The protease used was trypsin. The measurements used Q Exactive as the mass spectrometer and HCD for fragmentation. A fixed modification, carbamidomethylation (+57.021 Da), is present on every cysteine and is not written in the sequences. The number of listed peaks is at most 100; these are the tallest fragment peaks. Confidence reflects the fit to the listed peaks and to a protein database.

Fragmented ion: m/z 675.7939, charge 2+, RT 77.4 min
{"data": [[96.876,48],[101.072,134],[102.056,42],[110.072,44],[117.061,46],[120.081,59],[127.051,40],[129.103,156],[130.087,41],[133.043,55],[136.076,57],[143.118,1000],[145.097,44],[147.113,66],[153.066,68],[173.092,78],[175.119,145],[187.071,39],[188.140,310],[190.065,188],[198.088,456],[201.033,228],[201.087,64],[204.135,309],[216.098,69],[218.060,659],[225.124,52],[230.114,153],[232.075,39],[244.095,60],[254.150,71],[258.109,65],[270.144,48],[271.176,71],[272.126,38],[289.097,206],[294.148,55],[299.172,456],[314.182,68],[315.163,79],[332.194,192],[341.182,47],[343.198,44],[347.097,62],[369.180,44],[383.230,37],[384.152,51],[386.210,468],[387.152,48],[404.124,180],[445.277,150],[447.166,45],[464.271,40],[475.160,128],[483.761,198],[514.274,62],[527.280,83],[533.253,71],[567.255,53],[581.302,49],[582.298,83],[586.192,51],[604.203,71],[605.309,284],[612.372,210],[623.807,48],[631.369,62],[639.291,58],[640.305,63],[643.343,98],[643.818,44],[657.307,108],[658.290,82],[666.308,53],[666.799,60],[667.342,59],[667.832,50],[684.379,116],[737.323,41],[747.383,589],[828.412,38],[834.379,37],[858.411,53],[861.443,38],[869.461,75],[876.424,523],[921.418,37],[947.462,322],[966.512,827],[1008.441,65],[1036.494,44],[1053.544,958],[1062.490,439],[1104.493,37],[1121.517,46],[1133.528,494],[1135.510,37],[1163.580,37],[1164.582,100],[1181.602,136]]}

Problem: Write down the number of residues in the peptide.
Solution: It contains 13 residues.

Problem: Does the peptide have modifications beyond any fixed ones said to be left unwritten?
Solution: The answer is no.

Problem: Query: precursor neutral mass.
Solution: 1349.573 Da, from (m/z − 1.00728) × 2.

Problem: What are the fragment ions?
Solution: 147.113 y1, 204.135 y2, 332.194 y3, 445.277 y4, 605.309 y5, 747.383 y7, 876.424 y8, 947.462 y9, 1062.490 y10, 1133.528 y11, 218.060 b2, 289.097 b3, 404.124 b4, 475.160 b5, 604.203 b6, 129.103 y1-H2O, 130.087 y1-NH3, 314.182 y3-H2O, 315.163 y3-NH3, 858.411 y8-H2O, 586.192 b6-H2O, 190.065 a2, 447.166 a5, 258.109 int. ADA, 272.126 int. AEA, 299.172 int. LQG, 387.152 int. ADAE, 101.072 immonium Q, 102.056 immonium E, 133.043 immonium C(cam)

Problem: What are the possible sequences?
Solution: GCADAEAACLQGK
Posterior probability: 0.99
Other contenders: none close

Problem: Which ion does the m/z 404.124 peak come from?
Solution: The identity of the m/z 404.124 peak is b4: the first 4 residues (GCAD), charge 1+.